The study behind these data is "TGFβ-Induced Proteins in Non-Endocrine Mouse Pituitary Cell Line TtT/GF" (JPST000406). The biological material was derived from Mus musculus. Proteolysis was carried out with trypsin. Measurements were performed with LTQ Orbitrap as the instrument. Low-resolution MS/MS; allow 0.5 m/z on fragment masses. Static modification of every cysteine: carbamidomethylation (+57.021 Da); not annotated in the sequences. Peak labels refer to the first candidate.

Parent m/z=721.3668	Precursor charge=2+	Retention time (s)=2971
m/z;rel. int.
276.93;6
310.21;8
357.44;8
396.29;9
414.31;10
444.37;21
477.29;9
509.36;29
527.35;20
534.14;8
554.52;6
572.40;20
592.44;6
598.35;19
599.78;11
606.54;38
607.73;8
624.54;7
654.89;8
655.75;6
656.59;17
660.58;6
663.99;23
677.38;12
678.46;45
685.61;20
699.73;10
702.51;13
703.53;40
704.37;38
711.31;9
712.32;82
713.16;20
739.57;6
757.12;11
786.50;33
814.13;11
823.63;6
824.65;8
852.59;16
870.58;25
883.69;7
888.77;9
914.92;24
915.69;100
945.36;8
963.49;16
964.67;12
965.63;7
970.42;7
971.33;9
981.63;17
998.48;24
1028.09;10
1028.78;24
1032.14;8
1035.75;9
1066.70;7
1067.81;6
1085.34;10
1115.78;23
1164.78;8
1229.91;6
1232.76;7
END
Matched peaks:
y3	357.44
y4	444.37
y5	572.40
y6	685.61
y7	786.50
y8	915.69
y9	1028.78
y10	1115.78
y11	1229.91
y12++	663.99
b4	414.31
b5	527.35
b6	656.59
b8	870.58
b9	998.48
b11	1232.76
y5-H2O	554.52
y11-H2O++	606.54
b3-NH3	310.21
b4-H2O	396.29
b5-H2O	509.36
b7-H2O	739.57
b8-H2O	852.59
b9-NH3	981.63
parent-H2O++	712.32
First choice: DPNSIETLQSFGK[Label:13C(6)], confident, 99%
Modified residues: a heavy SILAC label on K13
Chemical formula: C56[13C]6H98N16O23
Precursor mass error: -0.1 ppm
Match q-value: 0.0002
Source protein: Presequence protease, mitochondrial (Pitrm1, Q8K411)
Location: 924-936
Species: Mus musculus
Order not fixed by the main ion series: G12-K13